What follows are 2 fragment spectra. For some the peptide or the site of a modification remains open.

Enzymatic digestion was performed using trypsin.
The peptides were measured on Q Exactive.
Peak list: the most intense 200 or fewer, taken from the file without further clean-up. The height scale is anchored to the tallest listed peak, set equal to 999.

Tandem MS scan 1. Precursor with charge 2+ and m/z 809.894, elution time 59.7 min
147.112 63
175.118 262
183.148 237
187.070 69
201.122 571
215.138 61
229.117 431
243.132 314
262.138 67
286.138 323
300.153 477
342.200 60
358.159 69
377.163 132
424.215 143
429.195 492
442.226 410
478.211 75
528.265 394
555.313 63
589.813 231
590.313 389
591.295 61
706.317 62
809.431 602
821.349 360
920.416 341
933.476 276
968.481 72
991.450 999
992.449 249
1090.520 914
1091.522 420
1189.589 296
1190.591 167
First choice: SISFSQSQPQVAMAH isolated at M+1, 0.35
Interpreted peaks:
ion	m/z
b(2)	201.122
y(3)	358.159
y(4)	429.195
y(5)	528.265
y(9)	968.481
b(10)	1090.520
b(10) isotope	1091.522
b(11)	1189.589
b(11) isotope	1190.591

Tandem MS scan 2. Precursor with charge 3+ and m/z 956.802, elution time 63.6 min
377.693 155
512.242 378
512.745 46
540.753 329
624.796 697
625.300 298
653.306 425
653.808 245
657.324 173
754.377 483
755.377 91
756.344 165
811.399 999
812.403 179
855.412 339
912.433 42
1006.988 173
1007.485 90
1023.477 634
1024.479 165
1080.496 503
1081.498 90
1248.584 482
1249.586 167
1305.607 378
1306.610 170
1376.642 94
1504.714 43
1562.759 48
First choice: unidentified